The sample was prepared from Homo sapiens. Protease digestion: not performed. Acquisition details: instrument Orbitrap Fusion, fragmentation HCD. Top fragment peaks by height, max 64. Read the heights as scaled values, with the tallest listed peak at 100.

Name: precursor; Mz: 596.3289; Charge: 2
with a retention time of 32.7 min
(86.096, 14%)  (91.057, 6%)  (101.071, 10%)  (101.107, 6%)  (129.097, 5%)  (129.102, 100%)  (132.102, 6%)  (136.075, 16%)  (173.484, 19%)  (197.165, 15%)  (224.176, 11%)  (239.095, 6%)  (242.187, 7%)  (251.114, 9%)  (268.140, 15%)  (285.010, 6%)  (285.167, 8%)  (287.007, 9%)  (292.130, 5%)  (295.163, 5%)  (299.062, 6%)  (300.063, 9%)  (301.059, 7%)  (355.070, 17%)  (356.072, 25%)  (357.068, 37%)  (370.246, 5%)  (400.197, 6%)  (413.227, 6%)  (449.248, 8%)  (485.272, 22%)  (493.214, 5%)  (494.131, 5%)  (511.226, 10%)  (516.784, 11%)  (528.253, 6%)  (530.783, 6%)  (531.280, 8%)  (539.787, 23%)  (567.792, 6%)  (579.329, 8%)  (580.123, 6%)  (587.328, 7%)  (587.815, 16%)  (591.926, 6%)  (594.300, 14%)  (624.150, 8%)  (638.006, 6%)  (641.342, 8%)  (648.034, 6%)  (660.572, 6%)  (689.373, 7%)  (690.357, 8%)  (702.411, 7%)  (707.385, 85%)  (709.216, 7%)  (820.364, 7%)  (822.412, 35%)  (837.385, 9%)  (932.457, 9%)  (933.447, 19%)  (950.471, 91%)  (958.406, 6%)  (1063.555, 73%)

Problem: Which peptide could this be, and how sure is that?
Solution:
1. KLQDQRQYI | near certain

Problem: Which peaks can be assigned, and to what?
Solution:
ion	m/z
immonium L/I	86.10
immonium Q	101.07
a1	101.11
y1	132.10
immonium Y	136.08
b2-18	224.18
b2	242.19
QR internal	285.17
QY internal	292.13
y2	295.16
b3	370.25
DQR internal	400.20
QRQ internal	413.23
b7(2+)	449.25
b4	485.27
QDQR internal	528.25
b8(2+)	530.78
y4	579.33
precursor-18(2+)	587.33
precursor-17(2+)	587.82
y5-17	690.36
y5	707.39
y6	822.41
y7-18	932.46
y7-17	933.45
y7	950.47
y8	1063.56